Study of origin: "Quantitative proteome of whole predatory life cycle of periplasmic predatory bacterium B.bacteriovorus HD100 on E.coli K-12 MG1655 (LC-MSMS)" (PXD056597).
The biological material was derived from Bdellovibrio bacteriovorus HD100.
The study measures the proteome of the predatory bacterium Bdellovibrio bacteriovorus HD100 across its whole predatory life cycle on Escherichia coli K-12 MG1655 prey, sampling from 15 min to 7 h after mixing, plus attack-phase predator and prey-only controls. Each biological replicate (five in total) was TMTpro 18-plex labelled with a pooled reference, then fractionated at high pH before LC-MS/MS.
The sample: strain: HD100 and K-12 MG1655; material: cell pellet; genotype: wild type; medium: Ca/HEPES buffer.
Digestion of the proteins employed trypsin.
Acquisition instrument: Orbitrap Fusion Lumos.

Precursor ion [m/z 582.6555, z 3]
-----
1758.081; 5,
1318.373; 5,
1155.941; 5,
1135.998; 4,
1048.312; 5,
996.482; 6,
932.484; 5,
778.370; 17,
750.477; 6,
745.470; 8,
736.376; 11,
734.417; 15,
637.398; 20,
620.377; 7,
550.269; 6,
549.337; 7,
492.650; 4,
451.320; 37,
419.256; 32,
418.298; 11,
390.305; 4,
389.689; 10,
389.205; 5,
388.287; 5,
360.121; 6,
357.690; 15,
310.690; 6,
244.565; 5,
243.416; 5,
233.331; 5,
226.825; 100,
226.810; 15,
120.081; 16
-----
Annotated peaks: y1 +K(tmtpro) (451.320), y2 +W (637.398), y3 +L (750.477), b1 +(tmtpro)-N (419.256), b4 +PM(ox)D (778.370), b6 +FA (996.482), y2-NH3 (620.377), y2-NH3++ (310.690), internal PM(ox)D (360.121), immonium F (120.081)
First choice: (tmtpro)-NPM(ox)DFALWK(tmtpro) - very strong, 99%
Calculated monoisotopic mass: 1744.9468 Da; Precursor mass error: -1.2 ppm; Share of listed intensity explained: 37%; Protein: Cysteine--tRNA ligase (cysS, Q6MKR7); Position in protein: 176-184; Organism: Bdellovibrio bacteriovorus; Residues whose order the peaks leave open: P2-D4, F5-A6